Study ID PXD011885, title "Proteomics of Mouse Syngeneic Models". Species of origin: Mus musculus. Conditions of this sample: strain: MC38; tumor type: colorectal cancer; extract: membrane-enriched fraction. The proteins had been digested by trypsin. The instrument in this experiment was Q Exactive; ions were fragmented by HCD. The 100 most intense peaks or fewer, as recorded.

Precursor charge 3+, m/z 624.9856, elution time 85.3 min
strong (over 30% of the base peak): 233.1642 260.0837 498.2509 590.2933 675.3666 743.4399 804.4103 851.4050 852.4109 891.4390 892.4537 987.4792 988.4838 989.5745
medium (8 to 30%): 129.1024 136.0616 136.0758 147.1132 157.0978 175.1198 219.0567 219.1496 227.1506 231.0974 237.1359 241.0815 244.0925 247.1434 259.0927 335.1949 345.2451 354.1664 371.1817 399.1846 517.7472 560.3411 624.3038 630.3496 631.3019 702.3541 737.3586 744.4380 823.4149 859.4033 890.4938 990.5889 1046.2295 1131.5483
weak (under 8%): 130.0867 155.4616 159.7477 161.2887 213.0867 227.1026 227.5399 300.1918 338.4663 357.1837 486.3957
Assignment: EEIVHFNISEDNTVVK
Assignment confidence: probable, 90%
Lower-ranked matches: -
Mods: none
Monoisotopic mass: 1871.9265 Da
Precursor error: +4.5 ppm
Share of listed intensity explained: 40%
Bond coverage: 6 of 15
Source protein: Small subunit processome component 20 homolog (Utp20, Q5XG71)
Position in protein: 987-1002
Measured neutral mass: 1871.935 Da
Explained peaks: 129.1024 y1-H2O, 130.0867 y1-NH3, 147.1132 y1, 231.0974 a2, 241.0815 b2-H2O, 259.0927 b2, 300.1918 int. TVV, 354.1664 b3-H2O, 560.3411 y5, 590.2933 b5-H2O, 675.3666 y6, 737.3586 b6-H2O, 804.4103 y7, 851.4050 b7-H2O, 852.4109 b7-H2O isotope, 891.4390 y8